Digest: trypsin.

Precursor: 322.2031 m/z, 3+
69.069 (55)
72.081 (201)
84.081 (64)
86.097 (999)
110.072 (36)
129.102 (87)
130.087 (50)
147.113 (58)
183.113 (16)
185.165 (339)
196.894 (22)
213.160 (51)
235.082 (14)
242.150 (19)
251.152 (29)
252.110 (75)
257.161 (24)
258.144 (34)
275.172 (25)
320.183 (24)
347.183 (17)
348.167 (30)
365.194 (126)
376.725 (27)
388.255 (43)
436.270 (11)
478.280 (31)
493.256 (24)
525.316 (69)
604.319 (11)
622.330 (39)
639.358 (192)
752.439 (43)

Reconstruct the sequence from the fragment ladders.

The precursor m/z of 322.2031 at charge 3+ translates to a neutral mass of 963.587 Da.

Take water plus a proton (19.018) as the start and read the y series from the C-terminus:
y1 147.113: +128.095 = K
y2 275.172: +128.059 = Q
y3 388.255: +113.083 = L/I
y4 525.316: +137.061 = H
y5 639.358: +114.042 = N
y6 752.439: +113.081 = L/I
The whole peptide (MH+) lies 212.16 above the last y ion, matching possibly L/I + V

Putting the steps together: {212.16}LNHLQK. This is not a full sequence. I and L are not distinguished.

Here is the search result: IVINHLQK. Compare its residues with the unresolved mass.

212.16 Da is IV, whose residues add up to 212.152.
Its calculated mass is 963.587 Da, and the precursor gives 963.587.

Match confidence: very high, 99%
Annotation: V immonium = 72.081; K-17 immonium = 84.081; L/I immonium = 86.097; H immonium = 110.072; y1-18 = 129.102; y1-17 = 130.087; y1 = 147.113; a2 = 185.165; b2 = 213.160; int. LQ = 242.150; int. HL = 251.152; int. NH = 252.110; y2-18 = 257.161; y2-17 = 258.144; y2 = 275.172; y5^2 = 320.183; int. INH = 365.194; y6^2 = 376.725; y3 = 388.255; int. INHL = 478.280; int. NHLQ = 493.256; y4 = 525.316; y5-17 = 622.330; y5 = 639.358; y6 = 752.439